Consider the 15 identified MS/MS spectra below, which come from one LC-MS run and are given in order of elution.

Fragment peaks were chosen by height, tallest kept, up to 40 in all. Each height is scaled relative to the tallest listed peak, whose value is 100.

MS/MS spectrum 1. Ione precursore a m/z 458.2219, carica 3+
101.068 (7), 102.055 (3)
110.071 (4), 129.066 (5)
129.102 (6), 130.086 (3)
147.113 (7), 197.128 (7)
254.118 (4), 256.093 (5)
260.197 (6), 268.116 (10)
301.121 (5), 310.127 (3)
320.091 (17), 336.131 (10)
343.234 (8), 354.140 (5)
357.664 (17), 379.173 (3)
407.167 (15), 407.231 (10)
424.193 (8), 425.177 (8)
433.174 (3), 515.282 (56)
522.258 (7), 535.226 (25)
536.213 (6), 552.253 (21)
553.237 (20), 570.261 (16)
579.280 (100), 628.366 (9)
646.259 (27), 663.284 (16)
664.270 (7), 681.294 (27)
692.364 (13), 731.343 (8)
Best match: ESHAQQIGDM(+15.99)LK (prob. 99%)
Precursor error: -1.0 ppm
Backbone bonds with an ion: 9 of 11
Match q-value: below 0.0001
Source protein: Inositol hexakisphosphate and diphosphoinositol-pentakisphosphate kinase (SMACR_07378, A0A8S8ZM47)
Fragment assignments: 102.055: a1; 110.071: H immonium; 129.102: y1-H2O; 130.086: y1-NH3; 147.113: y1; 260.197: y2; 268.116: b5-H2O^2; 320.091: int GDM(+15.99); 336.131: b3-H2O; 343.234: y3-CH4SO; 354.140: b3; 407.167: b4-H2O; 407.231: y3; 424.193: int SHAQ; 425.177: b4; 433.174: int IGDM(+15.99); 515.282: y5-CH4SO; 522.258: y4; 535.226: b5-H2O; 536.213: b5-NH3; 553.237: b5; 579.280: y5; 628.366: y6-CH4SO; 663.284: b6-H2O; 664.270: b6-NH3; 681.294: b6; 692.364: y6

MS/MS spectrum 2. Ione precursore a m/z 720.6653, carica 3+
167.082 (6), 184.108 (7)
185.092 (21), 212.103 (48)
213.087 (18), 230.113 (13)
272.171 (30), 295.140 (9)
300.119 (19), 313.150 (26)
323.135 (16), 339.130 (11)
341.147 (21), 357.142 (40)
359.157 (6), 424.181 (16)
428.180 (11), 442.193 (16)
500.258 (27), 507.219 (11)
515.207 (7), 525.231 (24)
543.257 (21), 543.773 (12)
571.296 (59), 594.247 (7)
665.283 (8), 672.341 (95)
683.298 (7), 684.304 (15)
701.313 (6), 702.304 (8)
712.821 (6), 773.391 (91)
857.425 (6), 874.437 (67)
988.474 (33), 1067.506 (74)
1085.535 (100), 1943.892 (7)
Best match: ETQTTSAGPSDPNTTTANNPR (prob. 90%)
Precursor error: +0.6 ppm
Backbone bonds with an ion: 9 of 20
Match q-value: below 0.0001
Source protein: SAC domain-containing protein (SMACR_03774, A0A8S8ZGV2)
Fragment assignments: 167.082: int PS-H2O; 184.108: int PN-CO; 185.092: int PS; 212.103: int PN; 213.087: b2-H2O; 230.113: int TQ; 272.171: y2; 295.140: int PNT-H2O; 300.119: int PSD; 313.150: int PNT; 341.147: b3-H2O; 357.142: int GPSD; 359.157: b3; 428.180: int DPNT; 442.193: b4-H2O; 500.258: y4; 571.296: y5; 672.341: y6; 701.313: b7-H2O; 712.821: y14-NH3^2; 773.391: y7; 874.437: y8; 988.474: y9; 1085.535: y10

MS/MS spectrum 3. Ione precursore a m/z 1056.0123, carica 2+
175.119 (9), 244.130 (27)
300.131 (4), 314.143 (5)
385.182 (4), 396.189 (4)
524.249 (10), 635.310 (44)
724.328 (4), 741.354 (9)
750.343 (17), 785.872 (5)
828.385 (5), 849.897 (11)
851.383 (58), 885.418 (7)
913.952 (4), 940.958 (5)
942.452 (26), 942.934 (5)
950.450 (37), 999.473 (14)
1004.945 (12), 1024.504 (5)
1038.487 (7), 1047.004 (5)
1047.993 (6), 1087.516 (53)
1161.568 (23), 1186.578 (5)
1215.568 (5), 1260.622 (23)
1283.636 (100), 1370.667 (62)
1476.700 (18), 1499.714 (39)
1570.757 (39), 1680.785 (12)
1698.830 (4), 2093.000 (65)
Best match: LNGGAQAESPVHVTDSTNASR (prob. 99%)
Precursor error: +2.9 ppm
Backbone bonds with an ion: 16 of 20
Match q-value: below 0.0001
Source protein: glycerol kinase (SMACR_07929, A0A8S8ZG66)
Fragment assignments: 175.119: y1; 300.131: int NGGA; 396.189: b5-NH3; 524.249: b6-NH3; 635.310: y6; 724.328: b8-NH3; 741.354: b8; 750.343: y7; 785.872: y15^2; 828.385: b9; 849.897: y16^2; 851.383: y8; 885.418: y17^2; 913.952: y18^2; 942.452: y19^2; 950.450: y9; 999.473: y20^2; 1024.504: b11; 1047.004: precursor-H2O^2; 1087.516: y10; 1161.568: b12; 1186.578: y11; 1260.622: b13; 1283.636: y12; 1370.667: y13; 1476.700: b15; 1499.714: y14; 1570.757: y15; 1680.785: y16-H2O; 1698.830: y16

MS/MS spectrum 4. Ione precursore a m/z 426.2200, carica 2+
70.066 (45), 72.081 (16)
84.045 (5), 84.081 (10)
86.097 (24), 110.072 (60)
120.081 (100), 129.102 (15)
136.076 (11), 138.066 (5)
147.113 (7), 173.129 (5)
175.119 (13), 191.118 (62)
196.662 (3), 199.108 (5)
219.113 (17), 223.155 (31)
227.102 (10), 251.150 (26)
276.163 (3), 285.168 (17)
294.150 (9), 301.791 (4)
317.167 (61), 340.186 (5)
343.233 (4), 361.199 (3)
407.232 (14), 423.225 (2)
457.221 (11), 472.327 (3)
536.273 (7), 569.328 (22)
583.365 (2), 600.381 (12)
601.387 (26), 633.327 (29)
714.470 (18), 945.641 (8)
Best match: FAPELM(+15.99)K (prob. 99%)
Precursor error: -0.5 ppm
Backbone bonds with an ion: 5 of 6
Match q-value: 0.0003
Source protein: Uncharacterized protein (SMACR_03336, A0A8S8ZG01)
Fragment assignments: 70.066: P immonium; 84.045: E-H2O immonium; 84.081: K-NH3 immonium; 86.097: L/I immonium; 120.081: F immonium; 129.102: y1-H2O; 147.113: y1; 191.118: a2; 199.108: int PE-CO; 219.113: b2; 227.102: int PE; 285.168: y5-CH4SO^2; 294.150: y2; 317.167: y5^2; 340.186: int PEL; 343.233: y3-CH4SO; 407.232: y3; 536.273: y4; 569.328: y5-CH4SO; 633.327: y5

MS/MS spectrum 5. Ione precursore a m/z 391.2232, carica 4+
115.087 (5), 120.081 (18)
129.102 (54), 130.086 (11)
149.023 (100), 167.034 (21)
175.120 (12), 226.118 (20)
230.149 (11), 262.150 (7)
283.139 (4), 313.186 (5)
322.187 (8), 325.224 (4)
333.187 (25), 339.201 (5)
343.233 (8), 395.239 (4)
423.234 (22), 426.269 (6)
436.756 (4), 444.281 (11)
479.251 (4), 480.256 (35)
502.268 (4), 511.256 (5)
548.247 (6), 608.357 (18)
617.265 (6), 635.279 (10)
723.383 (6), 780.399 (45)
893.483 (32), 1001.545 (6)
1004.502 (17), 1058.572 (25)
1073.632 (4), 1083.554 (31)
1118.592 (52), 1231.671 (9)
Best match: TTKIPQIGDKFASR (prob. 99%)
Precursor error: +0.8 ppm
Backbone bonds with an ion: 10 of 13
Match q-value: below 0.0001
Fragment assignments: 120.081: F immonium; 175.120: y1; 226.118: int PQ; 230.149: int TK; 262.150: y2; 313.186: b3-H2O; 325.224: int TKI-H2O; 333.187: y3; 339.201: int IPQ; 343.233: int TKI; 426.269: b4-H2O; 444.281: b4; 480.256: y4; 502.268: y9-H2O^2; 608.357: y5; 723.383: y6; 780.399: y7; 893.483: y8; 1118.592: y10; 1231.671: y11

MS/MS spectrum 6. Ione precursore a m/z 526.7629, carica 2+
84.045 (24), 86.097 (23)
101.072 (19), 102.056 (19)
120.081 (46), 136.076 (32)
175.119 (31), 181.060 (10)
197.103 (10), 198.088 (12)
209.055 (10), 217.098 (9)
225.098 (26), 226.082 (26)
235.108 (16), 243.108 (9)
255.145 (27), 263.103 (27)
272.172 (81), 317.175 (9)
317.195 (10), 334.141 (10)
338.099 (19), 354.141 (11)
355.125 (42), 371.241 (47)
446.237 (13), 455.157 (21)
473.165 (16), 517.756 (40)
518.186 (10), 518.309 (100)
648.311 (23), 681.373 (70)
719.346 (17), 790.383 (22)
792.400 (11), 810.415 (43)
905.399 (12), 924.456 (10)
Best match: QNEYFVPR (prob. 99%)
Precursor error: +2.4 ppm
Backbone bonds with an ion: 7 of 7
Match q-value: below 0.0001
Source protein: Transcription factor RfeG (SMACR_05387, A0A8S8ZQR4)
Fragment assignments: 84.045: E-H2O immonium; 101.072: a1; 102.056: E immonium; 120.081: F immonium; 136.076: Y immonium; 175.119: y1; 225.098: b2-H2O; 226.082: b2-NH3; 243.108: b2; 255.145: y2-NH3; 272.172: y2; 354.141: b3-H2O; 355.125: b3-NH3; 371.241: y3; 517.756: precursor-H2O^2; 518.186: b4-NH3; 518.309: y4; 681.373: y5; 792.400: y6-H2O; 810.415: y6; 924.456: y7

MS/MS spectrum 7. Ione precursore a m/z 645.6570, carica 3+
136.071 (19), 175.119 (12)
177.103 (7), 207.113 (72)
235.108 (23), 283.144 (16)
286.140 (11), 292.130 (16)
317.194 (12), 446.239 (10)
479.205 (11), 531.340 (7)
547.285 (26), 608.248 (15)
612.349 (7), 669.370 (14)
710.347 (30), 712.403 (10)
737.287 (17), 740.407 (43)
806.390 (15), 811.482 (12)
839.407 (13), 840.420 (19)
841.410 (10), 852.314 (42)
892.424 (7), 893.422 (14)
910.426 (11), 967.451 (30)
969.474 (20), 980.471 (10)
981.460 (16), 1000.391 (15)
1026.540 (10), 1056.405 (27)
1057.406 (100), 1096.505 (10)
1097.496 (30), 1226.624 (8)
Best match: LRDVQGAVEGAEYTEAAR (prob. 99%)
Precursor error: -0.1 ppm
Backbone bonds with an ion: 11 of 17
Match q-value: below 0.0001
Source protein: E3 ubiquitin-protein ligase (SMACR_02955, A0A8S8ZUU7)
Fragment assignments: 175.119: y1; 286.140: int VEG; 317.194: y3; 446.239: y4; 547.285: y5; 612.349: b5; 669.370: b6; 710.347: y6; 740.407: b7; 892.424: y8-H2O; 910.426: y8; 967.451: y9; 1096.505: y10

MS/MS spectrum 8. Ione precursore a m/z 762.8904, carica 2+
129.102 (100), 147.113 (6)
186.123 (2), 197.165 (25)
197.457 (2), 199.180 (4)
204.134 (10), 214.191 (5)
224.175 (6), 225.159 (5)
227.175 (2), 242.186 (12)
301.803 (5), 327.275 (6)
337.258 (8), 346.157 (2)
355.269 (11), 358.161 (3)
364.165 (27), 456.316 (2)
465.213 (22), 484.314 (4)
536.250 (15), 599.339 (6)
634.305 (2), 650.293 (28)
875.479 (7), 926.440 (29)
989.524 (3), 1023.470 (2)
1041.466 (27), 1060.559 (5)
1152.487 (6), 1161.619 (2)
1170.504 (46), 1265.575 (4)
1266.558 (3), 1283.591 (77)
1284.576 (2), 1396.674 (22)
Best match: KIIEDYLNATC(+57.02)GK (prob. 99%)
Precursor error: +0.6 ppm
Backbone bonds with an ion: 11 of 12
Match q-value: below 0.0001
Source protein: NmrA-like domain-containing protein (SMACR_07756, A0A8S8ZQV8)
Fragment assignments: 129.102: y1-H2O; 147.113: y1; 186.123: y2-H2O; 199.180: int II-CO; 204.134: y2; 214.191: a2; 224.175: b2-H2O; 225.159: b2-NH3; 227.175: int II; 242.186: b2; 327.275: a3; 337.258: b3-H2O; 346.157: y3-H2O; 355.269: b3; 358.161: int IED; 364.165: y3; 456.316: a4; 465.213: y4; 484.314: b4; 536.250: y5; 599.339: b5; 650.293: y6; 875.479: b7; 926.440: y8; 989.524: b8; 1041.466: y9; 1060.559: b9; 1152.487: y10-H2O; 1161.619: b10; 1170.504: y10; 1265.575: y11-H2O; 1266.558: y11-NH3; 1283.591: y11; 1396.674: y12

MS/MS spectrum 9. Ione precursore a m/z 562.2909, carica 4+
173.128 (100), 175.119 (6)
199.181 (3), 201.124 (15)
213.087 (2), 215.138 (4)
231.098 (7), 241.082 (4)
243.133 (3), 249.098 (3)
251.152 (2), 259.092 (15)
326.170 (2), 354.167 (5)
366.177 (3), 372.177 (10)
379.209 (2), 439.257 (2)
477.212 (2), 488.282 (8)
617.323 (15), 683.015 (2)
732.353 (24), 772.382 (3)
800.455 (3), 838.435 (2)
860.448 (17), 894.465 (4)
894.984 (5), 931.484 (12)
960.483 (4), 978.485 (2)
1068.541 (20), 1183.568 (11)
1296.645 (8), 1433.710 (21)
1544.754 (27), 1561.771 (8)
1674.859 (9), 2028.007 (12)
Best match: SIEELIQHLDHAKDEAIER (prob. 99%)
Precursor error: +0.3 ppm
Backbone bonds with an ion: 14 of 18
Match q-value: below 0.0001
Source protein: Structural maintenance of chromosomes protein (SMACR_01999, A0A8S8ZS30)
Fragment assignments: 173.128: a2; 175.119: y1; 201.124: b2; 215.138: int IE-CO; 231.098: int EE-CO; 241.082: int EE-H2O; 243.133: int IE; 251.152: int HL; 259.092: int EE; 354.167: int IEE-H2O; 366.177: int HLD; 372.177: int IEE; 379.209: int IQH; 488.282: y4; 617.323: y5; 732.353: y6; 772.382: y13-H2O^2; 860.448: y7; 894.465: y15^2; 931.484: y8; 1068.541: y9; 1183.568: y10; 1296.645: y11; 1433.710: y12; 1544.754: y13-NH3; 1561.771: y13; 1674.859: y14; 2028.007: y17-H2O

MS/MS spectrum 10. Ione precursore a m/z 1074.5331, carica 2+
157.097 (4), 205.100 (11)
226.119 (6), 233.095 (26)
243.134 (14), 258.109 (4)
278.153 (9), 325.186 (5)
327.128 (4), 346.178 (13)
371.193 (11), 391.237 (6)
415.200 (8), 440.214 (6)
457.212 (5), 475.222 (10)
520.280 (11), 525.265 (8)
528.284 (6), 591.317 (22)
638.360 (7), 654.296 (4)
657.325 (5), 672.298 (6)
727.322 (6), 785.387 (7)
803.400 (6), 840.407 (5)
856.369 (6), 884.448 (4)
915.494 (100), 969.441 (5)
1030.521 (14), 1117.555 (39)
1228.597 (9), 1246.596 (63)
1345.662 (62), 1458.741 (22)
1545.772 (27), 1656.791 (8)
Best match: TMLEQSLVESDPQVAEIMK (prob. 99%)
Precursor error: +1.2 ppm
Backbone bonds with an ion: 14 of 18
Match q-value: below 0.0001
Source protein: Serine hydroxymethyltransferase (SMACR_03713, A0A8S9A4H1)
Fragment assignments: 205.100: a2; 226.119: int PQ; 233.095: b2; 243.134: int LE; 258.109: int EQ; 278.153: y2; 325.186: int PQV; 346.178: b3; 371.193: int LEQ; 391.237: y3; 440.214: int DPQV; 457.212: b4-H2O; 475.222: b4; 520.280: y4; 525.265: int PQVAE; 591.317: y5; 672.298: b6-H2O; 785.387: b7-H2O; 803.400: b7; 884.448: b8-H2O; 915.494: y8; 1030.521: y9; 1117.555: y10; 1246.596: y11; 1345.662: y12; 1458.741: y13; 1545.772: y14

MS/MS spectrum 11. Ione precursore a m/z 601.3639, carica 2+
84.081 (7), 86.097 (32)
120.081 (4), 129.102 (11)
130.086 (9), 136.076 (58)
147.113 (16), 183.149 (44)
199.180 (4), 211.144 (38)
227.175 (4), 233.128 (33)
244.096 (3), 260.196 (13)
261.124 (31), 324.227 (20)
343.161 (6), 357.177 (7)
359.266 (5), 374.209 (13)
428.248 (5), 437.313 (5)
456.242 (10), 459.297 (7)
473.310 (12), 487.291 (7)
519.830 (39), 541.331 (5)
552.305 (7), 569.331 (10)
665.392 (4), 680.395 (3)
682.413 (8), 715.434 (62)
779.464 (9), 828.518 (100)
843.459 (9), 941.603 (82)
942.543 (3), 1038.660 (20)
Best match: YPLLLENVLK (prob. 99%)
Precursor error: +1.2 ppm
Backbone bonds with an ion: 8 of 9
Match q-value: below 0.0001
Source protein: Uncharacterized protein (SMACR_01347, A0A8S8ZUU1)
Fragment assignments: 84.081: K-NH3 immonium; 86.097: L/I immonium; 129.102: y1-H2O; 130.086: y1-NH3; 136.076: Y immonium; 147.113: y1; 183.149: int PL-CO; 199.180: int LL-CO; 211.144: int PL; 227.175: int LL; 233.128: a2; 260.196: y2; 261.124: b2; 324.227: int PLL; 343.161: int ENV; 357.177: int LEN; 359.266: y3; 374.209: b3; 437.313: int PLLL; 456.242: int LENV; 459.297: a4; 473.310: y4; 487.291: b4; 519.830: y9^2; 680.395: int PLLLEN; 715.434: y6; 828.518: y7; 843.459: b7; 941.603: y8; 1038.660: y9

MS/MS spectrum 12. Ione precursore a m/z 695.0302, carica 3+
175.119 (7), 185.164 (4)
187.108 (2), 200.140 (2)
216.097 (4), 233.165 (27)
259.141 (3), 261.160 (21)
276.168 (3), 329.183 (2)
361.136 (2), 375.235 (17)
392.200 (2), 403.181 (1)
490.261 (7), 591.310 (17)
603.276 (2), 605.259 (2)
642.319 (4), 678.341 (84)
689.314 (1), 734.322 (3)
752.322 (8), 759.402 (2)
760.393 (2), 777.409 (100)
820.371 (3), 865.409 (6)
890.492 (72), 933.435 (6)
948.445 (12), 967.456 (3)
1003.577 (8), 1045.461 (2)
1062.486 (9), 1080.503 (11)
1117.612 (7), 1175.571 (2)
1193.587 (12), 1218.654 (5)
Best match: FLMSSGELTNILVSTDVTR (prob. 99%)
Precursor error: +1.0 ppm
Backbone bonds with an ion: 14 of 18
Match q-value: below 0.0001
Source protein: Rab GDP dissociation inhibitor (SMACR_01701, A0A8S9A132)
Fragment assignments: 175.119: y1; 187.108: int VS; 216.097: int TN; 233.165: a2; 259.141: y2-NH3; 261.160: b2; 276.168: y2; 329.183: int LTN; 361.136: int SSGE; 375.235: y3; 392.200: b3; 403.181: int VSTD; 490.261: y4; 591.310: y5; 678.341: y6; 734.322: b7-H2O; 752.322: b7; 777.409: y7; 865.409: b8; 890.492: y8; 948.445: b9-H2O; 1003.577: y9; 1062.486: b10-H2O; 1080.503: b10; 1117.612: y10; 1175.571: b11-H2O; 1193.587: b11

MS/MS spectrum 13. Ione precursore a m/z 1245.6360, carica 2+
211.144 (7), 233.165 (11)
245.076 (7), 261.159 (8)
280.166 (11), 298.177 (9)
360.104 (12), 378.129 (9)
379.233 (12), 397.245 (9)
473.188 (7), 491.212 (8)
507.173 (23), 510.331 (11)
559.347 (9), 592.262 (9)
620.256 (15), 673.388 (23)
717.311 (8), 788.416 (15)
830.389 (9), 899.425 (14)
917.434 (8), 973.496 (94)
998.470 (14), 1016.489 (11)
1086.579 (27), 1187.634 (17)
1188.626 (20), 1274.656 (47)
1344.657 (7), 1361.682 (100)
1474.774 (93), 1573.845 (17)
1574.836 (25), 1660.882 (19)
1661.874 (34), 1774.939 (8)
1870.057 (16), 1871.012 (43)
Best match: IFDDEPLSVLSSTIGQDNGEILK (prob. 99%)
Precursor error: +1.5 ppm
Backbone bonds with an ion: 15 of 22
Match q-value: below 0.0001
Source protein: V-type proton ATPase subunit C (SMACR_08457, A0A8S8ZI23)
Fragment assignments: 211.144: int PL; 233.165: a2; 245.076: int DE; 261.159: b2; 280.166: int PLS-H2O; 298.177: int PLS; 360.104: int DDE; 378.129: int FDD; 397.245: int PLSV; 491.212: b4; 507.173: int FDDE; 510.331: int PLSVL; 559.347: y5; 592.262: a5; 620.256: b5; 673.388: y6; 717.311: b6; 788.416: y7; 830.389: b7; 899.425: b8-H2O; 917.434: b8; 973.496: y9; 998.470: b9-H2O; 1016.489: b9; 1086.579: y10; 1187.634: y11; 1274.656: y12; 1344.657: y13-NH3; 1361.682: y13; 1474.774: y14; 1573.845: y15; 1574.836: y15+i; 1660.882: y16; 1661.874: y16+i; 1871.012: y18

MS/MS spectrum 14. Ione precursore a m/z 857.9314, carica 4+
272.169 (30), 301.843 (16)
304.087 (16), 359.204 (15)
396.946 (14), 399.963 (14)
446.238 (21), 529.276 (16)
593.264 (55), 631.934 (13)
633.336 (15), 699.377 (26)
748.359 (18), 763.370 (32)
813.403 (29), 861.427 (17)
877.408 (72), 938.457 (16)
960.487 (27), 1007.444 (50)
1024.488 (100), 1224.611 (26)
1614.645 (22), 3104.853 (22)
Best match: ITETC(+57.02)SEVIDPAVHLDPLITSLFNGLM(+15.99)SSPR (prob. 90%)
Precursor error: -1.1 ppm
Backbone bonds with an ion: 8 of 30
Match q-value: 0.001
Source protein: Importin-95 (SMACR_05454, A0A8S8ZI08)
Fragment assignments: 272.169: y2; 359.204: y3; 446.238: y4; 593.264: y5; 633.336: int PAVHLD; 699.377: y7-CH4SO; 763.370: y7; 877.408: y8; 960.487: y9-CH4SO; 1007.444: y9-NH3; 1024.488: y9; 1224.611: y11

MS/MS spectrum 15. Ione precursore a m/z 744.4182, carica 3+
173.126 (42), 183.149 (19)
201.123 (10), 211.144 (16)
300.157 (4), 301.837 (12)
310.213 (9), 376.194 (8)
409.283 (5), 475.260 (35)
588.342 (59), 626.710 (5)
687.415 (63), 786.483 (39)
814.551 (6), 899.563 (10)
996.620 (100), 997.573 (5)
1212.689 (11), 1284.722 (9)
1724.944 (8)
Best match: TVSTFLLDAASEPLVVLVSNR (prob. 90%)
Precursor error: +5.3 ppm
Backbone bonds with an ion: 9 of 20
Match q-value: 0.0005
Source protein: Amidohydrolase-related domain-containing protein (SMACR_08732, A0A8S9A374)
Fragment assignments: 173.126: a2; 183.149: int PL-CO; 201.123: b2; 211.144: int PL; 300.157: int LDA; 310.213: int PLV; 376.194: y3; 409.283: int PLVV; 475.260: y4; 588.342: y5; 687.415: y6; 786.483: y7; 899.563: y8; 996.620: y9; 1212.689: y11

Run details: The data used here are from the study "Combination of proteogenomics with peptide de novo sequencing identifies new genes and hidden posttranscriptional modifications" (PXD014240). The sample derives from Sordaria macrospora. Experimental condition: strain: R19027 (wild type); genotype: wild type; genome: PRJNA391581; material: mycelium; time: 7 days; medium: BMM liquid medium; method: trypsin digestion, pH 8. The protease used was trypsin.